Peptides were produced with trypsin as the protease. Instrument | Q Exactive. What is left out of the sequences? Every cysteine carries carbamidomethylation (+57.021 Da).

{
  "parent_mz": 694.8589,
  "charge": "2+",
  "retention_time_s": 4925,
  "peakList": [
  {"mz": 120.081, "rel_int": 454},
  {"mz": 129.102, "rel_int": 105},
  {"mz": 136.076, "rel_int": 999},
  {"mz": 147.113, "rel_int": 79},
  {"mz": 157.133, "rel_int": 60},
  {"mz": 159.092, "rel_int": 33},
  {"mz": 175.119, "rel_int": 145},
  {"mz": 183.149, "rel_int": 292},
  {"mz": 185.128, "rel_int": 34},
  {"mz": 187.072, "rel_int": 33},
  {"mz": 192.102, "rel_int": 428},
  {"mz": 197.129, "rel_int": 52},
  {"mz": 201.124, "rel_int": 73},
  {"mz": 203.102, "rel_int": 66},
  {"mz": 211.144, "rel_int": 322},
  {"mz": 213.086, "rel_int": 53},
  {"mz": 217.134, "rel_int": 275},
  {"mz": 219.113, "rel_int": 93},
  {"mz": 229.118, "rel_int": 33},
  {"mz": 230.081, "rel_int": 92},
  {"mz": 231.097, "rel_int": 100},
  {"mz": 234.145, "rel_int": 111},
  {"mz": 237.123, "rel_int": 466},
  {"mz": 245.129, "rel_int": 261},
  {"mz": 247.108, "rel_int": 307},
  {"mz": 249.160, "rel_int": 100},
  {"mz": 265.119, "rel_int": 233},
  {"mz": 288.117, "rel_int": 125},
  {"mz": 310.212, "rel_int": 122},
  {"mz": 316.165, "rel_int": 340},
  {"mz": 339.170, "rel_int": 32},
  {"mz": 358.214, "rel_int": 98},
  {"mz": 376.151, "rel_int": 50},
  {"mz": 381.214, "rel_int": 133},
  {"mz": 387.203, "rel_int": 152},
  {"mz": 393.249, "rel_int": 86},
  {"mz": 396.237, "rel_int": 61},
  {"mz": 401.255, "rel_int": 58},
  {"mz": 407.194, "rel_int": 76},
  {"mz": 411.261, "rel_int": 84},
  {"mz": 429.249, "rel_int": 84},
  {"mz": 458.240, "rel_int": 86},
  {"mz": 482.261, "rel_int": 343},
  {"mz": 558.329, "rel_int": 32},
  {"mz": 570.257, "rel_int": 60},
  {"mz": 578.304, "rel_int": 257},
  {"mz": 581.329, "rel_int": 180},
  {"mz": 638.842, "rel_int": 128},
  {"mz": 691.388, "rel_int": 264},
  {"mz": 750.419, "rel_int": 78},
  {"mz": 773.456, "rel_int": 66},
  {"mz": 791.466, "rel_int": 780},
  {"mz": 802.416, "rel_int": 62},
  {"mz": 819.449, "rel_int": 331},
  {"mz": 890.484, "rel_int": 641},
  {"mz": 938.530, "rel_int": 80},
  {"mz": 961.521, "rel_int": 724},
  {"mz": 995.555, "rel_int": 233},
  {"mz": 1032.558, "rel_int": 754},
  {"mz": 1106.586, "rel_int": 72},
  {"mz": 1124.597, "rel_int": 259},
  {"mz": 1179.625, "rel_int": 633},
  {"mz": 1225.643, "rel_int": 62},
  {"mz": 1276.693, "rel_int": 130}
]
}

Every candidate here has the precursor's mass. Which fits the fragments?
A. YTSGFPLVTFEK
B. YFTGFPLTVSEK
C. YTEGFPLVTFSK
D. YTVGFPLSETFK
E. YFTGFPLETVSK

Answer C: YTEGFPLVTFSK.

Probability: 99%
Fragment ions: 136.076 immonium Y, 791.466 y7, 237.123 a2, 120.081 immonium F, 482.261 y4, 247.108 b2-H2O, 1124.597 y10, 995.555 y9, 265.119 b2, 581.329 y5, 381.214 y3, 288.117 int(TEG), 310.212 int(PLV), 234.145 y2, 129.102 y1-H2O, 411.261 int(PLVT), 938.530 y8, 147.113 y1, 1106.586 y10-H2O, 773.456 y7-H2O, 1225.643 y11, 396.237 y7++, 376.151 b3-H2O, 558.329 int(PLVTF)
Likely interfering peptide: LPFAAAQIGQAFR (2+), giving 175.119 y1, 211.144 b2, 358.214 b3, 429.249 b4, 578.304 y5, 691.388 y6, 819.449 y7, 890.484 y8, 961.521 y9, 1032.558 y10, 1179.625 y11